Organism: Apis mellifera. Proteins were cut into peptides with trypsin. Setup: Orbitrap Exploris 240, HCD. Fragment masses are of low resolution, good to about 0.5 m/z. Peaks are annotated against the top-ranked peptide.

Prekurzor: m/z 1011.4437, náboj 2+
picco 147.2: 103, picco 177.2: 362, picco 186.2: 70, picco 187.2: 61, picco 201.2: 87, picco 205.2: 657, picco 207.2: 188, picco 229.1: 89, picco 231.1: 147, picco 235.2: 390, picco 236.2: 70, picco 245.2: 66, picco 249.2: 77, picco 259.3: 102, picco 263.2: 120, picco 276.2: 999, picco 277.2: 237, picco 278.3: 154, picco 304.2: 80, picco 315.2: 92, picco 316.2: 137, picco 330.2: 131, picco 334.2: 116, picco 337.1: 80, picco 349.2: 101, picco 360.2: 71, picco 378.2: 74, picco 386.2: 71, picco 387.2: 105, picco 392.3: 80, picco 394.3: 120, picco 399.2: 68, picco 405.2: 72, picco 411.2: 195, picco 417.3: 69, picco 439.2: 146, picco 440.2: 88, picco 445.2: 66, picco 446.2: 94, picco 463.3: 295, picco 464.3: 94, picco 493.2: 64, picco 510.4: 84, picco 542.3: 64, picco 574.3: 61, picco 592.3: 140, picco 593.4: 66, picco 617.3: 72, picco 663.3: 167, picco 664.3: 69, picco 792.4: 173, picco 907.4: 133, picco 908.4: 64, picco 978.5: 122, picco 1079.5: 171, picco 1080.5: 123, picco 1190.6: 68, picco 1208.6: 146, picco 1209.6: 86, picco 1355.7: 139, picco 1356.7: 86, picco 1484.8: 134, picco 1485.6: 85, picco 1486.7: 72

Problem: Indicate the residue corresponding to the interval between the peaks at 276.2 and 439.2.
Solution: It works out to 163.0, which fits tyrosine (Y) (residue mass 163.1).

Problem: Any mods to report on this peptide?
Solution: No, none to report.

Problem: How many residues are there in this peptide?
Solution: Its length is 18 residues.

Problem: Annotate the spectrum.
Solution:
mz,ion
147.2,y1
278.3,y2
349.2,y3
463.3,y4
592.3,y5
663.3,y6
792.4,y7
907.4,y8
978.5,y9
1079.5,y10
1208.6,y11
1355.7,y12
1484.8,y13
205.2,b2
276.2,b3
439.2,b4
445.2,y4-H2O
446.2,y4-NH3
574.3,y5-H2O
1190.6,y11-H2O
177.2,a2
411.2,a4
510.4,a5
464.3,y4 iso1
593.4,y5 iso1
664.3,y6 iso1
908.4,y8 iso1
1080.5,y10 iso1
1209.6,y11 iso1
1356.7,y12 iso1
1485.6,y13 iso1

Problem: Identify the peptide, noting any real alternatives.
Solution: GFAYVEFETADEAENAMK (0.99)

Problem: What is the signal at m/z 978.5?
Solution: The peak at m/z 978.5 is y9: the last 9 residues (ADEAENAMK), charge 1+.

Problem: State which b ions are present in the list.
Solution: b2, b3 and b4.